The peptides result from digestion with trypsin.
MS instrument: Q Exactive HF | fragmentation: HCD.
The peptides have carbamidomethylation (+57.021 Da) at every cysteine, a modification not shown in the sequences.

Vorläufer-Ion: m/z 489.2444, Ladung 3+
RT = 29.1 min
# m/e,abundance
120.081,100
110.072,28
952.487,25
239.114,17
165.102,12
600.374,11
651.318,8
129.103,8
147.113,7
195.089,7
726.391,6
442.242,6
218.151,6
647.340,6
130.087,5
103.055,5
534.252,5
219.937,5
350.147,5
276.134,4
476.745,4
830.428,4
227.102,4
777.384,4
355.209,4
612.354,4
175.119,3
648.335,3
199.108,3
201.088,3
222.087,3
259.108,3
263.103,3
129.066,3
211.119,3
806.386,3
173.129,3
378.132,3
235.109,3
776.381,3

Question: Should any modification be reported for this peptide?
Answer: Nope.

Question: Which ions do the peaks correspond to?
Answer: 110.072 is Imm-H | 120.081 is Imm-F | 129.103 is y(1)-H2O | 130.087 is y(1)-NH3 | 147.113 is y(1) | 199.108 is int PE-CO | 211.119 is int TH-CO | 218.151 is y(2) | 227.102 is int PE | 239.114 is int TH | 259.108 is b(2)-NH3 | 276.134 is b(2) | 355.209 is y(3) | 442.242 is y(4) | 476.745 is y(9)++ | 612.354 is y(6) | 651.318 is y(12)-NH3++ | 726.391 is y(7) | 952.487 is y(9)

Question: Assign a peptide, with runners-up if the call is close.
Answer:
1. FQTHPENGLSHAK, high, 99%

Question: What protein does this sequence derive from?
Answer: Sodium/potassium-transporting ATPase subunit alpha (Atpalpha, P13607), residues 73 to 85 (not unique: other genes encoding it, 4).

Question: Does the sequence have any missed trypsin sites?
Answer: The peptide contains none.